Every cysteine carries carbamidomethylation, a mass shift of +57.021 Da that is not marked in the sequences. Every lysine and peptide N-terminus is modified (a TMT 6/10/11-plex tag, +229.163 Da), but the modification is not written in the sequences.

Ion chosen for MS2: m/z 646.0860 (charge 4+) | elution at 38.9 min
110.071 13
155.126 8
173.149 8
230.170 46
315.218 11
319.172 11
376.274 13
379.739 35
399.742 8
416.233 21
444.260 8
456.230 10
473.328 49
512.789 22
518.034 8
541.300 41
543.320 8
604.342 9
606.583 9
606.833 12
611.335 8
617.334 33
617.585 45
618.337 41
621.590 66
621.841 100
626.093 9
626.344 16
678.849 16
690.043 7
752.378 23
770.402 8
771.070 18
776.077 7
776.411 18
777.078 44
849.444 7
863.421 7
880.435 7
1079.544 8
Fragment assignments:
  230.170 whole tag
  315.218 y3^2
  376.274 y1
  379.739 y4^2
  416.233 b2
  444.260 y5^2
  473.328 y2
  621.590 precursor-H3PO4^4
  621.841 precursor-H3PO4^4+i
  678.849 y9^2
Suggested sequence: ADKES(ph)RPENEEERPK, probability 99%
Monoisotopic mass: 2580.3153 Da | Precursor error: -0.2 ppm | Explained intensity: 44% | Cleavages seen: 7 of 14 | Protein: Protein XRP2 (RP2, O75695) | Protein's organism: Homo sapiens | Residues whose order the peaks leave open: A1-D2, K3-R6, P7-E10

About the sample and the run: The biological source of the sample is Homo sapiens. Proteins were digested with trypsin. Data were collected on Q Exactive.